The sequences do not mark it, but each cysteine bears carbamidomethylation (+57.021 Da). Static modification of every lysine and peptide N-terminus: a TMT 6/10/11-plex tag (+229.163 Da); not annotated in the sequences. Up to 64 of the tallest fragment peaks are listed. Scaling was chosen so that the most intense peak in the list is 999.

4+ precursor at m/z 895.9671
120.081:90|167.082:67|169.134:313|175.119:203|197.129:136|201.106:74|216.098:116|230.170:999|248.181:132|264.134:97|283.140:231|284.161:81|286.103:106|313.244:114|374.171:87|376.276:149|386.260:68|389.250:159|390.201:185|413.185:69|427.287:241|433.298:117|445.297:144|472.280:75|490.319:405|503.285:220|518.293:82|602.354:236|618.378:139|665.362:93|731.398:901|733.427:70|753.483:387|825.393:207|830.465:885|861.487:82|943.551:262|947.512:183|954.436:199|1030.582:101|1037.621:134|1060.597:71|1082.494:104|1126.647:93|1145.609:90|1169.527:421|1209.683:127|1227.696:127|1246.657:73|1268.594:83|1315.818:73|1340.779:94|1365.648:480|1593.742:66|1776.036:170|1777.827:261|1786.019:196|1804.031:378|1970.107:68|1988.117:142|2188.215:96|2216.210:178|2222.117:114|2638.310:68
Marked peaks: 175.119 (y1) | 389.250 (y3) | 518.293 (y4) | 665.362 (y5) | 825.393 (y6) | 954.436 (y7) | 1082.494 (y8) | 1169.527 (y9) | 1268.594 (y10) | 1365.648 (y11) | 1593.742 (y13) | 1777.827 (y15) | 2222.117 (y17) | 2638.310 (y21) | 390.201 (b1) | 503.285 (b2) | 602.354 (b3) | 731.398 (b4) | 830.465 (b5) | 943.551 (b6) | 1030.582 (b7) | 1145.609 (b8) | 1246.657 (b9) | 1804.031 (b12) | 1988.117 (b14) | 2216.210 (b16) | 1786.019 (b12-H2O) | 1970.107 (b14-H2O) | 1776.036 (a12) | 2188.215 (a16) | 169.134 (int. PV-CO) | 197.129 (int. PV) | 216.098 (int. SQ) | 284.161 (int. PVS) | 413.185 (int. PSPM) | 427.287 (int. SK-H2O) | 445.297 (int. SK) | 120.081 (immonium F) | 230.170 (tag ion)
Best candidate: CIVEVISDTLSKPSPMPVSQECFETLR
Reliability: almost certain, 99%
Molecular formula: C150[13C]8H260N36[15N]2O49S3; Error: +0.0 ppm; Bonds covered: 22 of 26; Measured neutral mass: 3579.839 Da

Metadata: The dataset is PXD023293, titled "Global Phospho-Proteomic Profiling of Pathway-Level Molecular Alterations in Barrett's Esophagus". The sample was obtained from Homo sapiens. Experimental condition: material: esophageal biopsy; multiplexed: Barrett's esophagus, paired adjacent normal and non-Barrett's control biopsies. The proteins underwent trypsin digestion. Data were collected on Q Exactive HF-X. The software merged each recognised isotope cluster into one peak at charge 1.